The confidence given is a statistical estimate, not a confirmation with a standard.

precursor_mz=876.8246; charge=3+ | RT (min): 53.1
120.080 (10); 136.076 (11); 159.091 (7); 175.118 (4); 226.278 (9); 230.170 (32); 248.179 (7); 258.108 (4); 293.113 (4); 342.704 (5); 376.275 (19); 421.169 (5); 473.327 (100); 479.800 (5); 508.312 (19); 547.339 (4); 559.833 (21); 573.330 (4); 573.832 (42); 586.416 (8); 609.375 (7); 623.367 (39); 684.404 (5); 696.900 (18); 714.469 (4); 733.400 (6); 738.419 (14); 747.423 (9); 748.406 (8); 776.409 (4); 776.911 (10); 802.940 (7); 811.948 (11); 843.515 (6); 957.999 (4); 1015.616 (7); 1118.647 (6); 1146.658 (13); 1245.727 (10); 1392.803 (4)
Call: (+229.16)-K(+229.16)LEEGMVFTEYEQIPK(+229.16)
Reliability: confident, 99%
Chemical formula: C112[13C]12H197N22[15N]3O34S
Protein: Tyrosine-protein phosphatase non-receptor type 14 (PTPN14, Q15678)
Species: Homo sapiens
Neutral mass: 2627.452 Da
Residues whose order the peaks leave open: K1-E4
What each peak is: immonium F 120.080 | immonium Y 136.076 | tag ion 230.170 | internal-EQ 258.108 | internal-EY 293.113 | y1 376.275 | internal-YEQ 421.169 | y2 473.327 | b4^2 479.800 | b5^2 508.312 | b6^2 573.832 | y3 586.416 | b7^2 623.367 | b8^2 696.900 | y4 714.469 | b9-H2O^2 738.419 | b9^2 747.423 | b10-H2O^2 802.940 | b10^2 811.948 | y5 843.515 | b12^2 957.999 | b5 1015.616 | b6 1146.658 | b7 1245.727 | b8 1392.803

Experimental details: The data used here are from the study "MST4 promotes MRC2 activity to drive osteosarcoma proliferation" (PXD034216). Taxon: Homo sapiens. Conditions of this sample: strain: SaOS-2; material: osteosarcoma cells; tmt mix: MST4 overexpression and empty vector control, three replicates each. Digestion protease: trypsin. Run on Orbitrap Fusion, fragmented with HCD.